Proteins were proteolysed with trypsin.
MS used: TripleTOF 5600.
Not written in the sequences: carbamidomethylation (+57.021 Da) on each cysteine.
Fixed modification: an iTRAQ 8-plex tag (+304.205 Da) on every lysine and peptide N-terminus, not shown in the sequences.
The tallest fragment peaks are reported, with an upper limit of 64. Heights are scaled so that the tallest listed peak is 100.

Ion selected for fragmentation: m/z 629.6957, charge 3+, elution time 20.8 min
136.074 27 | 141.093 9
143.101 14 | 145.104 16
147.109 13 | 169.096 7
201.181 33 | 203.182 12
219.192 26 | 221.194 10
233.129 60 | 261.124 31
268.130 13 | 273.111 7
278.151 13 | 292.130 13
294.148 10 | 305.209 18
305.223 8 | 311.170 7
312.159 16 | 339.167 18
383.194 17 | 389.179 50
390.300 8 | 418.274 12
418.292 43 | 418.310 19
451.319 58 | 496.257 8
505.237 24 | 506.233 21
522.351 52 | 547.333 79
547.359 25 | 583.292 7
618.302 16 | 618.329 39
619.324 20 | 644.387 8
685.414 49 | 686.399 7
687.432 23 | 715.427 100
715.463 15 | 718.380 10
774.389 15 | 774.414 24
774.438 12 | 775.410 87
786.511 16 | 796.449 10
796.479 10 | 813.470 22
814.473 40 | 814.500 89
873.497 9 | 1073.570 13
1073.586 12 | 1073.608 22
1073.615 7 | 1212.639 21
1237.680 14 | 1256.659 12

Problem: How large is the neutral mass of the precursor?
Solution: The expression (m/z − 1.00728) × 3 evaluates to 1886.065 Da.

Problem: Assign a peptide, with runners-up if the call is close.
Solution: IEPAVPYQYAK 99%

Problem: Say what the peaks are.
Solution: 451.319 y1; 522.351 y2; 685.414 y3; 813.470 y4; 1073.586 y6; 418.292 b1; 547.333 b2; 644.387 b3; 715.427 b4; 814.500 b5; 796.449 y4-NH3; 796.479 b5-H2O; 390.300 a1; 687.432 a4; 389.179 int PYQ; 136.074 imm. Y; 305.209 tag ion

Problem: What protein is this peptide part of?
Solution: Allene oxide synthase (Ahy_A03g016596, A0A445E3T0), residues 349 to 359 (not unique: other genes encoding it, 1).

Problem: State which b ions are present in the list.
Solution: b1, b2, b3, b4 and b5.

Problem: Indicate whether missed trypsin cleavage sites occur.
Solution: Missed sites: 0.

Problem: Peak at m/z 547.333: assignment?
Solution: The ion b2 gives the peak at m/z 547.333; it corresponds to the first 2 residues (IE), charge 1+.